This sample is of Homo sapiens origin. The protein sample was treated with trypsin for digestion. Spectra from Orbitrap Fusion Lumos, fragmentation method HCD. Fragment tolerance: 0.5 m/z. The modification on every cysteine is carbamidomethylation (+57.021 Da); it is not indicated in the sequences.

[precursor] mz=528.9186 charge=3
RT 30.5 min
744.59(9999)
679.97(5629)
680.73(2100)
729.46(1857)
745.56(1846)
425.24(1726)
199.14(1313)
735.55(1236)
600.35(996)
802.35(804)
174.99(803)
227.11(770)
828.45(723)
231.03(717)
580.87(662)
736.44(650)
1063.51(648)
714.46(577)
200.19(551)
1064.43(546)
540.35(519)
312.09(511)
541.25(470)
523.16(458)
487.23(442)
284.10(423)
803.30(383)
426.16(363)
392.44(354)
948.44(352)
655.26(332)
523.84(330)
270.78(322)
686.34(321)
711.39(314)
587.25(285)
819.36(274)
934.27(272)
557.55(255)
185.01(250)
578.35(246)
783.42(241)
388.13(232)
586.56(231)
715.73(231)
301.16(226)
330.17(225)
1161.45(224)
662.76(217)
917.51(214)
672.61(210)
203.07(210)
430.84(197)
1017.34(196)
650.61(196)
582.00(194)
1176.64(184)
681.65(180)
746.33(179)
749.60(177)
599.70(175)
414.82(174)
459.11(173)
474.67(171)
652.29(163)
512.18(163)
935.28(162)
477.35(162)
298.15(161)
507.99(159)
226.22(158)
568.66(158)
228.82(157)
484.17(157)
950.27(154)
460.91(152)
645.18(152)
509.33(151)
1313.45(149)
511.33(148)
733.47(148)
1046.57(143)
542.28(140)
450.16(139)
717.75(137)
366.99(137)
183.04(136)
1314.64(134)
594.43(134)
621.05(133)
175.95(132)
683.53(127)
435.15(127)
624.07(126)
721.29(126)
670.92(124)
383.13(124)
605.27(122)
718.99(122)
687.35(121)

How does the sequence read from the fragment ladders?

The precursor, m/z 528.9186 with charge state 3+, has neutral mass 1583.734 Da.

Here is the y series, read from the C-terminus and starting from water plus a proton (19.018):
y1 174.99: +155.97 = R
y2 312.09: +137.10 = H
y3 425.24: +113.15 = L/I
y4 540.35: +115.11 = D
y5 655.26: +114.91 = D
y6 802.35: +147.09 = F
y7 917.51: +115.16 = D
Intact peptide (MH+) less the final y ion: 667.23 = a stretch of undetermined residues

Starting from a proton (1.007), the b series reads from the N-terminus:
b2 227.11: +226.10 = perhaps E + P, or L/I + L/I (order unknown)
b3 284.10: +56.99 = G
b 783.42: +499.32 = a stretch of undetermined residues

Across the two ladders, b 284.10 to the complement of y 917.51: 384.14 = a stretch of undetermined residues

Putting the steps together: (226.10 Da)G(384.14 Da)DFDDLHR. This is not a full sequence. Each L may be isoleucine.

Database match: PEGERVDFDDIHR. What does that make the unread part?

Gap 226.10 -> PE (226.095)
Gap 384.14 -> ERV (384.212)
Total: 1583.733 Da calculated, 1583.734 Da from the precursor.

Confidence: 99%
Fragment annotation:
y1	174.99
a2	199.14
b2	227.11
y4^2	270.78
b3	284.10
y2	312.09
y3	425.24
y3 13C	426.16
y4	540.35
b10^2	580.87
y5	655.26
y11^2	679.97
y12-H2O^2	735.55
y12^2	744.59
b7	783.42
y6	802.35
y6 13C	803.30
y7	917.51